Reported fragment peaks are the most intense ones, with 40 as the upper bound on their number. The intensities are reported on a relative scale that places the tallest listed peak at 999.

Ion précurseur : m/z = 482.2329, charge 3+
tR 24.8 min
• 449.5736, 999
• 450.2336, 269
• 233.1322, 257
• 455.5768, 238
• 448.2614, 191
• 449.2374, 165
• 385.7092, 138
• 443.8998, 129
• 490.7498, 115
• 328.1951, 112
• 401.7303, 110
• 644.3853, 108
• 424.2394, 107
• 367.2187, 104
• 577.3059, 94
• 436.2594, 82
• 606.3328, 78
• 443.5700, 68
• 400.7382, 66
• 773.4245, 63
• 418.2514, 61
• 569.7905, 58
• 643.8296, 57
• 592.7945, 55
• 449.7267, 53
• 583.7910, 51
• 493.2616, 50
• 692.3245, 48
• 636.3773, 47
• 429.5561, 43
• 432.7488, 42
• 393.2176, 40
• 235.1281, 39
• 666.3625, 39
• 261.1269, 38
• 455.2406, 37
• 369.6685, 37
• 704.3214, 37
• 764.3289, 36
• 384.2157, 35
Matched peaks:
mz,ion
367.2187,y2
448.2614,b4
577.3059,b5
692.3245,b6
493.2616,y4-H3PO4
328.1951,y5-H3PO4++
385.7092,y6-H3PO4++
450.2336,y7-H3PO4++
592.7945,y10-H3PO4++
490.7498,b9-H3PO4++
583.7910,b10-H3PO4++
449.5736,parent-H3PO4+++
Hits:
1) R[+6.0201]GLDEDR[+6.0201]GS[+79.9663]WR[+6.0201]	99%
PTMs: a heavy SILAC label on R1, a heavy SILAC label on R7, phosphorylation on S9 and a heavy SILAC label on R11; Molecular formula: C37[13C]18H88N21O22P; Theoretical neutral mass: 1443.6754 Da; Explained intensity: 51%; Protein: Eukaryotic translation initiation factor 3 subunit A (EIF3A, Q14152); Protein positions: 1020-1030; Organism: Homo sapiens; Neutral mass: 1443.677 Da; Stretches of unproven order: R1-D4, R7-S9, W10-R11

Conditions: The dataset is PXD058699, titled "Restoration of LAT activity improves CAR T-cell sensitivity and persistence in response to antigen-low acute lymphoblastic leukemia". The sample under study is from Homo sapiens. Enzyme: trypsin. Instrument: Q Exactive HF-X; fragmentation: HCD.